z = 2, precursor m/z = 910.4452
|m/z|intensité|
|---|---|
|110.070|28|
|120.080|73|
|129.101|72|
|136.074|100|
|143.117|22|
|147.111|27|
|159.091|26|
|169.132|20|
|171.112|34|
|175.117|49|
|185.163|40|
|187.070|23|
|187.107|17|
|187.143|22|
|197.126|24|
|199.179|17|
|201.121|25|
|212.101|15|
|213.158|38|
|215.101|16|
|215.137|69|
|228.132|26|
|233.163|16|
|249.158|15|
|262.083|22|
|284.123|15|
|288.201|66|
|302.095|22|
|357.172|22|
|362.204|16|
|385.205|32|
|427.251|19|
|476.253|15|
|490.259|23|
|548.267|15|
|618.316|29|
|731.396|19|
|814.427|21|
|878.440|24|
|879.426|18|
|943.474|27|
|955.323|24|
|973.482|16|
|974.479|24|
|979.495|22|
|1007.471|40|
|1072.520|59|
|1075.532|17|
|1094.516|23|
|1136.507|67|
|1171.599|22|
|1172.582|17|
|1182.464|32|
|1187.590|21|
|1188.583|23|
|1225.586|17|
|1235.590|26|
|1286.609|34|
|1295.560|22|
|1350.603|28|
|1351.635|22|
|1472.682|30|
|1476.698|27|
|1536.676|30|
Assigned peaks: 175.117: y1+ +R; 288.201: y2+ +L; 490.259: y4+ +SD; 618.316: y5+ +Q; 731.396: y6+ +L; 878.440: y7+ +M[Oxidation]; 1007.471: y8+ +E; 1136.507: y9+ +E; 1235.590: y10+ +V; 1350.603: y11+ +D; 1536.676: y13+ +GE; 171.112: b2+ +LG; 943.474: y8-CH4SO+; 1072.520: y9-CH4SO+; 1286.609: y11-CH4SO+; 1472.682: y13-CH4SO+; 143.117: a2+; 228.132: internal GIG; 302.095: internal GED; 357.172: internal GIGE
Leading candidate: LGIGEDVEEM[Oxidation]LQSDLR
Certainty: high
Modifications: oxidation on M10 | Molecular formula: C75H126N20O30S | Precursor mass error: +4.9 ppm | Matched intensity: 36% | Cleavages seen: 12 of 15 | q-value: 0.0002 | Precursor neutral mass: 1818.876 Da

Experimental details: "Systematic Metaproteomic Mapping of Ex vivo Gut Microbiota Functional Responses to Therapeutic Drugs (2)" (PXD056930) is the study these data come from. Sample details: organism: human gut metagenome; material: feces (ex vivo cultured gut microbiota). The proteins were cleaved with trypsin. Instrument: Orbitrap Exploris 480 (fragmentation by HCD).